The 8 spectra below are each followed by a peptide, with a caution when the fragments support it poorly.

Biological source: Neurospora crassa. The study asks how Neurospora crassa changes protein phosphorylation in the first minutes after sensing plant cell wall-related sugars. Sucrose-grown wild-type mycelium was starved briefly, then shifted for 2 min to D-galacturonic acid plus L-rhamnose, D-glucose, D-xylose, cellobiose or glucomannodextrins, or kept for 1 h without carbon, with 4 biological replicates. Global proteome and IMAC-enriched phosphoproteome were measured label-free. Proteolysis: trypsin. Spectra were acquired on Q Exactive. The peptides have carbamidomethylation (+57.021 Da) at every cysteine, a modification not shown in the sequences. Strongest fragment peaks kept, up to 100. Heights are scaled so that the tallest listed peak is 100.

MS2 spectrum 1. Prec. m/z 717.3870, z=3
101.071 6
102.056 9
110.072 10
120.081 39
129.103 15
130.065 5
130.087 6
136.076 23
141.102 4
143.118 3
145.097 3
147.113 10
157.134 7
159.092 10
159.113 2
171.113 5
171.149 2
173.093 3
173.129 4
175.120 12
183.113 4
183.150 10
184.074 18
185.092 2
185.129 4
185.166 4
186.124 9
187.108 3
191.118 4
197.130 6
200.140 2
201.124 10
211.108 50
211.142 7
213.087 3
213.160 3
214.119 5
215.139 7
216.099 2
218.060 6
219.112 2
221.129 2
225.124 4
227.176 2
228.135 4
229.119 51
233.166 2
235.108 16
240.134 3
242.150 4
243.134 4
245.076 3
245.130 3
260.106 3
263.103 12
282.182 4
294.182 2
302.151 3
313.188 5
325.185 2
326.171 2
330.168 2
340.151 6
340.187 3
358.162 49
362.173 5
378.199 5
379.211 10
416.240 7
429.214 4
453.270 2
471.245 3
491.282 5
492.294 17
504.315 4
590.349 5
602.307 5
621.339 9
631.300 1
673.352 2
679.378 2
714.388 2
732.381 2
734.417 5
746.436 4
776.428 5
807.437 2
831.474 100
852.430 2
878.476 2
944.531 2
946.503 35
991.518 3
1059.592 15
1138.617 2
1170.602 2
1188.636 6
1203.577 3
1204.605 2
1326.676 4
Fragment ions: imm. F (120.081); a2 (235.108); y1-H2O (129.103); b2 (263.103); imm. W (159.092); y1 (147.113); y1-NH3 (130.087); imm. Q (101.071); y7 (776.428); y4 (378.199); b3 (362.173); y6 (590.349); y5 (491.282); y11++ (602.307); y9 (991.518); b7 (732.381); b7-H2O (714.388)
ID: DFVLSVALTPDSQWVLSGSK via the M+1 peak (80%)

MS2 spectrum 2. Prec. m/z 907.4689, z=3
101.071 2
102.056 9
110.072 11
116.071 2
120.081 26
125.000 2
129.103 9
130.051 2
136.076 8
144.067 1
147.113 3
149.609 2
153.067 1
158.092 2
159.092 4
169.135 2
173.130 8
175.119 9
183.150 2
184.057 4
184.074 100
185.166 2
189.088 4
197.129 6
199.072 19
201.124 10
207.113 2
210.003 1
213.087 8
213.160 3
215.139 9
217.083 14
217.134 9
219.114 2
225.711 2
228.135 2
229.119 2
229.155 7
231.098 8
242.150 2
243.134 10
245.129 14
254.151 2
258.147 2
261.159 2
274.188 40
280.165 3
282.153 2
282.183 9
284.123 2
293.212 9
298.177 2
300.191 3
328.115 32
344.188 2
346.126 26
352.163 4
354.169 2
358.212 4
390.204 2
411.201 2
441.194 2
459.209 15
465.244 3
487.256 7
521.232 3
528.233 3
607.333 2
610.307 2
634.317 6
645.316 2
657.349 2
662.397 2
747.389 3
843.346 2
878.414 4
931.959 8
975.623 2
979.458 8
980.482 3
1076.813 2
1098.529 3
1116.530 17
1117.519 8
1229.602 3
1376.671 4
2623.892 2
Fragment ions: y2 (274.188); b3-H2O (328.115); imm. F (120.081); b3 (346.126); b2-H2O (199.072); y9 (1116.530); b4 (459.209); int(PF) (245.129); b2 (217.083); imm. H (110.072); int(SL) (201.124); int(EL) (243.134); int(EL-CO) (215.139); int(LVS-H2O) (282.183); y1 (175.119); int(PF-CO) (217.134); imm. E (102.056); int(PD) (213.087); y8 (979.458); int(TE) (231.098); int(SL-CO) (173.130); y15++ (931.959); int(PFLE) (487.256); int(VP) (197.129); int(PFL) (358.212); y11 (1376.671); a2 (189.088); y7 (878.414); int(LVS) (300.191); y10 (1229.602); int(LV) (213.160); y9-H2O (1098.529); y6 (747.389); y1-NH3 (158.092); int(LV-CO) (185.166); b4-H2O (441.194); int(FL) (261.159); int(FLE) (390.204); int(VP-CO) (169.135); b6 (645.316)
ID: DTELVSLVPFLEFIHTMNFPDVR via the M+1 peak (99%)
Calculated monoisotopic mass: 2718.3727 Da

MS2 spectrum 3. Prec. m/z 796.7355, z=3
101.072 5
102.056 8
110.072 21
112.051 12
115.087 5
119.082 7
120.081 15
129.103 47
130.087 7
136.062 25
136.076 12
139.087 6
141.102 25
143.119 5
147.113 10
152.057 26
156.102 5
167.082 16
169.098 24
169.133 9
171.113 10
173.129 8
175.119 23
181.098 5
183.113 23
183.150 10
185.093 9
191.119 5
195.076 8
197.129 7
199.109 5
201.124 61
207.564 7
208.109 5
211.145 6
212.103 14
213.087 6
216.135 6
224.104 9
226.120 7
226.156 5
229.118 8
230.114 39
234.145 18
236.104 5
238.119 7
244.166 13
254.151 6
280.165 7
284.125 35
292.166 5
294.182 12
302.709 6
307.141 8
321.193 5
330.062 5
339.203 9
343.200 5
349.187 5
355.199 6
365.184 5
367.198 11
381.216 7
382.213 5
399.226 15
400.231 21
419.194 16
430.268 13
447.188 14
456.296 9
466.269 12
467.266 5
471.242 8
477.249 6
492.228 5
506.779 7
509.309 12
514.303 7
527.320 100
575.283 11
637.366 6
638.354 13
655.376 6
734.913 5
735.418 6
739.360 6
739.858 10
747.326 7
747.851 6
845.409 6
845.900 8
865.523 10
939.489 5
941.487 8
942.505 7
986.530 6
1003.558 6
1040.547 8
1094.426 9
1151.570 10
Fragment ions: y5 (527.320); a2 (201.124); y1-H2O (129.103); int(PAD) (284.125); y2 (234.145); int(PADY) (447.188); y4 (430.268); y6-NH3 (638.354); y5-H2O (509.309); int(PPTAV) (466.269); int(PPV) (294.182); imm. Y (136.076); int(PADYK) (575.283); int(PPTA) (367.198); y8 (865.523); y1 (147.113); b11-H2O (1151.570); int(PIQ) (339.203); a1 (102.056); b2 (229.118); int(PPVS) (381.216); y1-NH3 (130.087); y6-H2O (637.366); y2-H2O (216.135); y6 (655.376); imm. Q (101.072)
ID: EVPADYKPPTAVSS[Phospho]PIQPPVSK via the M+1 peak (50%); alternatively EVPADYKPPTAVS[Phospho]SPIQPPVSK via the M+1 peak (35%)
The site of the modification is ambiguous.

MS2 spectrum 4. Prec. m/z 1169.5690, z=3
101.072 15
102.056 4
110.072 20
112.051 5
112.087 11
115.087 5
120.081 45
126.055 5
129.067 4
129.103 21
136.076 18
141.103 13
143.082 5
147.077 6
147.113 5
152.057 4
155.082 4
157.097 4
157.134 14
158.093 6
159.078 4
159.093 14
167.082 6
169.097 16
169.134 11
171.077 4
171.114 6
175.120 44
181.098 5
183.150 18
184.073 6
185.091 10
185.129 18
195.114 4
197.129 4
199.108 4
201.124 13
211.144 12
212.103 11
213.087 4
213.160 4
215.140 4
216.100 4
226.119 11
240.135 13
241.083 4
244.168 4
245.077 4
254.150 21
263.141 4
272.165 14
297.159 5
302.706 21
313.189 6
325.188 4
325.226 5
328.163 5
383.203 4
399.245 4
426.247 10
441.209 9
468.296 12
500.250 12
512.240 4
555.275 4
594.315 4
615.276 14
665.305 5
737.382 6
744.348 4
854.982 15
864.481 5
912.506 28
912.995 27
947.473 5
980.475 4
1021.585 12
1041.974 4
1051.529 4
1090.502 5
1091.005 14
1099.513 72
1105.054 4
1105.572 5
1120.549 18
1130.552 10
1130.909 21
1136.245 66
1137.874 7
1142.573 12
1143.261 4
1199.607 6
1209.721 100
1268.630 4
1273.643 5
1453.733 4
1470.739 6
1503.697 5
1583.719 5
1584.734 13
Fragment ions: y10 (1209.721); b20-H3PO4++ (1099.513); prec-H3PO4+++ (1136.245); y1 (175.120); y15++ (912.506); a2 (183.150); imm. Y (136.076); y14++ (854.982); imm. Q (101.072); b15-H3PO4 13C (1584.734); int(DREV) (500.250); b4 (468.296); b2 (211.144); imm. R-NH3 (112.087); y1-NH3 (158.093); b11 (1199.607); b15-H3PO4 (1583.719); b27-H3PO4++ (1503.697); b8 (864.481); imm. E (102.056); b19-H3PO4++ (1041.974); b12-H3PO4 (1268.630)
ID: IPTRPLGEGYDS[Phospho]EADDREVDPVIEEQLILR via the M+2 peak (90%)
Calculated monoisotopic mass: 3503.6821 Da

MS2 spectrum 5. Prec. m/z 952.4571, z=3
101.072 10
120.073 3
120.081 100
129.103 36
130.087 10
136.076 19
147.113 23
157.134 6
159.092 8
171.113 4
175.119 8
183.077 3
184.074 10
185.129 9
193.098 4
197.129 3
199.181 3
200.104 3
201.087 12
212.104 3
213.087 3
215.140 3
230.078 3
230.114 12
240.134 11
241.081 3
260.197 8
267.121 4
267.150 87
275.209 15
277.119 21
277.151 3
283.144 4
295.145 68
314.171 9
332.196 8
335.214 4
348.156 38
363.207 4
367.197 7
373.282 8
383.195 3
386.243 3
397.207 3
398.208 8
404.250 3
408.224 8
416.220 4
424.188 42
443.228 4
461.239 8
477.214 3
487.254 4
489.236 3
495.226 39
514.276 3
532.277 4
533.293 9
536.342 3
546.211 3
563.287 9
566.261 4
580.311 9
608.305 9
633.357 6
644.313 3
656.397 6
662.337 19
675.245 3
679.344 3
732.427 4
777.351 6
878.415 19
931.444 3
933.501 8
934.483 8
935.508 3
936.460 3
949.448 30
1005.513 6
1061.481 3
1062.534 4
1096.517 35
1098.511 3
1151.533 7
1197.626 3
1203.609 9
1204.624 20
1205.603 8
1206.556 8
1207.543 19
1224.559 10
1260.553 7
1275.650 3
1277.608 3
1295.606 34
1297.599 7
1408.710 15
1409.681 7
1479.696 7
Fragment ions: imm. F (120.081); y1-H2O (129.103); y1 (147.113); imm. Y (136.076); y1-NH3 (130.087); imm. Q (101.072); y2 (260.197); y7 (933.501); b8 (934.483); y3 (373.282); b23++ (1297.599); b5 (633.357); b9 (1005.513); y8 (1062.534); b6 (732.427); y4 (536.342); y19++ (1061.481); b12-H2O++ (644.313)
ID: KLYVEVSDAANDGGDQEESYFYLLK via the M+2 peak (75%); alternatively KLYVEVSDAAN[Deamidated]DGGDQEESYFYLLK via the M+1 peak (5%)
Deamidation and a 13C precursor both add about 1 Da.

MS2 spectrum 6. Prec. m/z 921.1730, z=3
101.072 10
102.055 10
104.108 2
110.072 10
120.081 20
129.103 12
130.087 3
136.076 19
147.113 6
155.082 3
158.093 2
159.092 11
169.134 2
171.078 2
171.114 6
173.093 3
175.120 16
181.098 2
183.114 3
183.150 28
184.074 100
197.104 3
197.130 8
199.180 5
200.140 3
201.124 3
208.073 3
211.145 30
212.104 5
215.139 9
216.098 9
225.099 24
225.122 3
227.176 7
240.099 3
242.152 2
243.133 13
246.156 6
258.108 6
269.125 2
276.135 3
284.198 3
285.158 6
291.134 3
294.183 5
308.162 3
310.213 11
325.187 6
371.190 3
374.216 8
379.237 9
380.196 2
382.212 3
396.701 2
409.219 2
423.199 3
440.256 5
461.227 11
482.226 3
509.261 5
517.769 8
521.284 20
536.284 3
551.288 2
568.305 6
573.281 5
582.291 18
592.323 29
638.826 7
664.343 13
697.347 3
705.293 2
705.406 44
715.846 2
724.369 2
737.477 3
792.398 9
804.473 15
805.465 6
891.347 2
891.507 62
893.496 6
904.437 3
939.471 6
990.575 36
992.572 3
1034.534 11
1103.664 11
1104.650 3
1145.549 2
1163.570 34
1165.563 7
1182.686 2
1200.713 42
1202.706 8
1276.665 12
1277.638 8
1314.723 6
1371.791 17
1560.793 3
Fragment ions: y8 (891.507); y6 (705.406); y11 (1200.713); y9 (990.575); b10 (1163.570); int(PL) (211.145); y5 (592.323); int(PL-CO) (183.150); b2 (225.099); imm. F (120.081); y4 (521.284); b10++ (582.291); y13 (1371.791); y1 (175.120); y7 (804.473); int(EL) (243.133); b6 (664.343); b11 (1276.665); b8++ (461.227); int(PLV) (310.213); y10 (1103.664); b9 (1034.534); imm. Q (101.072); imm. H (110.072); imm. E (102.055); int(TL) (215.139); b7 (792.398); b9++ (517.769); int(TL-H2O) (197.130); y3 (374.216); int(IL) (227.176); b11++ (638.826); int(QE) (258.108); int(LG) (171.114); int(NPL) (325.187); y2 (246.156); int(LGN) (285.158); b9-NH3++ (509.261); b10-H2O++ (573.281); b4++ (212.104); int(IL-CO) (199.180); a2 (197.104); int(QE-H2O) (240.099); b5 (536.284); int(EL-H2O) (225.122); b4 (423.199); int(FQ) (276.135); int(ILG) (284.198); b14 (1560.793); int(LGNP) (382.212); int(LQ) (242.152); b10-H2O (1145.549); b7++ (396.701); int(GNP) (269.125); y1-NH3 (158.093); y11-H2O (1182.686)
ID: SHPTLQQELEILGNPLVSVLAFQAR via the M+1 peak (99%)
Calculated monoisotopic mass: 2759.4970 Da

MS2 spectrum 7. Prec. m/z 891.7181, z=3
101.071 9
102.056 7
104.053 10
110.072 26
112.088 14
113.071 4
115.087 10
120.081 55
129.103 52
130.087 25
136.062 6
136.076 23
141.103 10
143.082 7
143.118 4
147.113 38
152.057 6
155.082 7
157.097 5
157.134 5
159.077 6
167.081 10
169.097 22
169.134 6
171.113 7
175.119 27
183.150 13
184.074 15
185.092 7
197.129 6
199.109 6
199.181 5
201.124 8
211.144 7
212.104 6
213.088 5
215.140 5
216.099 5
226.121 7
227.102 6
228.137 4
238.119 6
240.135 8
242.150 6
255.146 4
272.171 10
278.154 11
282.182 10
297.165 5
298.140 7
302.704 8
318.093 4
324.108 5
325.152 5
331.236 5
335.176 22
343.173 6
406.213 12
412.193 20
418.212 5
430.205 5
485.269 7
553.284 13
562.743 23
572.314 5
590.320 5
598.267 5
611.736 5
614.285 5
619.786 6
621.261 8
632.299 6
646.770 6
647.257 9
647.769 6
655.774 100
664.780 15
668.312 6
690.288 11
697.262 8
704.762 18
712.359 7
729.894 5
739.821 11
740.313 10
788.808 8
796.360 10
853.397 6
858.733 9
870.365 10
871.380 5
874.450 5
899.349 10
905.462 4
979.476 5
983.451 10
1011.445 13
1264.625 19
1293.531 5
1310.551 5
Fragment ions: b11-H3PO4++ (655.774); imm. F (120.081); y1-H2O (129.103); y1 (147.113); y1-NH3 (130.087); b9-H3PO4++ (562.743); imm. Y (136.076); int(PA) (169.097); y3 (335.176); b4-H3PO4 (412.193); y12 (1264.625); b11++ (704.762); imm. R-NH3 (112.088); b18-H3PO4++ (1011.445); y5 (553.284); y4 (406.213); b6-H3PO4 (690.288); y2 (278.154); b13-H3PO4++ (739.821); b14-H3PO4++ (796.360); int(PAI) (282.182); imm. M (104.053); y8 (870.365); int(PA-CO) (141.103); y9 (983.451); prec-H3PO4+++ (858.733); b10++ (647.257); b13++ (788.808); int(LS) (201.124); int(DP-CO) (185.092); y6 (668.312); b11-H3PO4 (1310.551); int(DP) (213.088); b9++ (611.736); b2 (324.108); b10-H3PO4++ (598.267); b3-H3PO4 (297.165); int(SDD) (318.093)
ID: RS[Phospho]ADYDRYDADPAILSDDFAGMK via the M+1 peak (99%)
Calculated monoisotopic mass: 2671.1262 Da

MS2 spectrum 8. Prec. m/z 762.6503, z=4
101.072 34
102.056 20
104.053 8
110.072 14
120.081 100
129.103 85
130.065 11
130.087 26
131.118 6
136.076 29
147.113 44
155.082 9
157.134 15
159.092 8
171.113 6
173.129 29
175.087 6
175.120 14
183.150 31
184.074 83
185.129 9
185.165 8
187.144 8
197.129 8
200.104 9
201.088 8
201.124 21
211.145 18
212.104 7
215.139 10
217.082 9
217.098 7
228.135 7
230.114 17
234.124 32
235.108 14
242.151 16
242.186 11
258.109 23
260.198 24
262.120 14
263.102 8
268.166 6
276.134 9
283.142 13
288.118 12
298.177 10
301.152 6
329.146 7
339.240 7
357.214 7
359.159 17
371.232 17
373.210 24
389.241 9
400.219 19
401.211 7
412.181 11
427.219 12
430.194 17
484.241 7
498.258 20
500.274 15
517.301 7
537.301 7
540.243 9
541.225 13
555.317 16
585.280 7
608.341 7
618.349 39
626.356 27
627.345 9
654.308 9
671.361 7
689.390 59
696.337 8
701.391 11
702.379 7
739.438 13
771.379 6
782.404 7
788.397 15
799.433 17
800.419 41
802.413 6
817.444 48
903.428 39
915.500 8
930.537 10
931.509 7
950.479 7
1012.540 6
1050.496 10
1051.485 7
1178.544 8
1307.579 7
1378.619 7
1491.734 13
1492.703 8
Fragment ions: imm. F (120.081); y1-H2O (129.103); y6 (689.390); y7 (817.444); y1 (147.113); y7-NH3 (800.419); y5 (618.349); b8 (903.428); imm. Q (101.072); y1-NH3 (130.087); y2 (260.198); imm. E (102.056); int(PISEA) (498.258); y7-H2O++ (400.219); y7-H2O (799.433); int(ATQE) (430.194); y3-H2O (371.232); int(TQE) (359.159); y4-NH3 (500.274); b7 (788.397); b13 (1491.734); int(NSV-H2O) (283.142); int(PISE) (427.219); int(SEA) (288.118); b2 (242.186); b9 (1050.496); int(PIS) (298.177); y8 (930.537); y3 (389.241); b11++ (654.308); imm. M (104.053); b10 (1178.544); b3 (357.214); b11 (1307.579); b12 (1378.619); y4 (517.301); int(IKP) (339.240); int(QEA) (329.146); b5-NH3 (585.280); y6-H2O (671.361); b17-NH3++ (950.479); b7-NH3 (771.379); int(NSV) (301.152)
ID: KLDMNSVDFQEAIKPISEAIQATQEIK via the M+1 peak (99%)
Calculated monoisotopic mass: 3045.5693 Da